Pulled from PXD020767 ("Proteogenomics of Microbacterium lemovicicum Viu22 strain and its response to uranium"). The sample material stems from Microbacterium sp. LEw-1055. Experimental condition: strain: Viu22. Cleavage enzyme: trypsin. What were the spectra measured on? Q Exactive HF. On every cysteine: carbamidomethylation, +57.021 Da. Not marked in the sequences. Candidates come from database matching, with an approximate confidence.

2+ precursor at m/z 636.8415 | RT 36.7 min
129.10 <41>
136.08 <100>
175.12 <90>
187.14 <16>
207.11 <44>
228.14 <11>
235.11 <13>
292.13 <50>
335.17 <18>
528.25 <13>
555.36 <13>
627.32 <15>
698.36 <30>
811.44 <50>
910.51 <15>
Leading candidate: YAGAVLAVTHDR
How sure: high
Next best: none found
PTMs: none
Elemental formula: C56H89N17O17
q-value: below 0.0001
Fragment annotation:
129.10 <41> = ?
136.08 <100> = imm. Y
175.12 <90> = y1
187.14 <16> = ?
207.11 <44> = a2
228.14 <11> = internal GAV
235.11 <13> = b2
292.13 <50> = b3
335.17 <18> = ?
528.25 <13> = y4
555.36 <13> = ?
627.32 <15> = y5
698.36 <30> = y6
811.44 <50> = y7
910.51 <15> = y8